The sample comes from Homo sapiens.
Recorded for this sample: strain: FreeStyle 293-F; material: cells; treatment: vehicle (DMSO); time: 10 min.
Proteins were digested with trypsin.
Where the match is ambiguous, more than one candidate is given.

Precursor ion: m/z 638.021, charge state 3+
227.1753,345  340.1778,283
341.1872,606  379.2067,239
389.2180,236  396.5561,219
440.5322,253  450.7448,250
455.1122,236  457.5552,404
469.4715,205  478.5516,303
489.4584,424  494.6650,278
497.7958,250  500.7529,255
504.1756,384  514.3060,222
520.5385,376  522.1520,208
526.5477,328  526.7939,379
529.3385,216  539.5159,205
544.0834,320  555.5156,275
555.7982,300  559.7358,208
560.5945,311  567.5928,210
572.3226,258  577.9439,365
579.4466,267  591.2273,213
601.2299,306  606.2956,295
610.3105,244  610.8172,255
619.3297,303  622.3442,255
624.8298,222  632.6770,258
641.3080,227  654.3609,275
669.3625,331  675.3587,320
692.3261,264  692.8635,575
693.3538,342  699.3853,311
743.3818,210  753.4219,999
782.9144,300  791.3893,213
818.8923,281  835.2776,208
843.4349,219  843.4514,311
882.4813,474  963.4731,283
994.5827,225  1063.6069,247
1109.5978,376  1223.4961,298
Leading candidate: LLTSLFQDLQVEALH(cam)K (0.70); else none of these (0.30)
Annotated peaks: 227.18: b2, 341.19: y2, 379.21: internal-ALH(cam), 389.22: internal-LFQ, 497.80: y8 2+, 610.82: y10-NH3 2+, 619.33: y10 2+, 654.36: y5, 692.86: y11 2+, 753.42: y6, 843.45: y14 2+, 994.58: y8, 1109.60: y9